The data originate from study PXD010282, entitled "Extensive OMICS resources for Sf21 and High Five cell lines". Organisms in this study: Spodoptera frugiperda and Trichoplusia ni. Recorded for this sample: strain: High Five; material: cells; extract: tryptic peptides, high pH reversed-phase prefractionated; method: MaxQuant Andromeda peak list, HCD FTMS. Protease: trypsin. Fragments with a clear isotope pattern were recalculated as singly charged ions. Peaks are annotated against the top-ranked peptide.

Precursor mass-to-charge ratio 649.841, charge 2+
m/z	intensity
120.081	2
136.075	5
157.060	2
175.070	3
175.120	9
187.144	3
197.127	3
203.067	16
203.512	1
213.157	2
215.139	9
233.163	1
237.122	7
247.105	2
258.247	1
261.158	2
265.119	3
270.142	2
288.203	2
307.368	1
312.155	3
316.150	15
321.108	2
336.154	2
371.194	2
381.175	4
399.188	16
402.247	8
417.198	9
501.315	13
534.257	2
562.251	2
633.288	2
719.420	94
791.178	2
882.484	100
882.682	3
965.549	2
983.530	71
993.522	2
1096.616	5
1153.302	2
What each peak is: 175.120 = y1 +R, 288.203 = y2 +L, 402.247 = y3 +N, 501.315 = y4 +V, 719.420 = y6 +AF, 882.484 = y7 +Y, 983.530 = y8 +T, 1096.616 = y9 +L, 203.067 = b2 +SD, 316.150 = b3 +L, 417.198 = b4 +T, 399.188 = b4-18, 562.251 = b5-18, 633.288 = b6-18, 175.070 = a2, 187.144 = int. LT-28, 197.127 = int. LT-18, 215.139 = int. LT, 237.122 = int. TY-28, 247.105 = int. TY-18, 265.119 = int. TY, 336.154 = int. TYA, 120.081 = imm(F), 136.075 = imm(Y)
Best match: SDLTYAFVNLR (prob. 0.99)
Modified residues: none
Molecular formula: C59H91N15O18
Matched intensity: 92%
Backbone bonds with an ion: 8 of 10
Protein match: Nitrilase and fragile histidine triad fusion protein NitFhit (LOC113502432, A0A7E5WHF4)
Residues: 354-364
Organism: Trichoplusia ni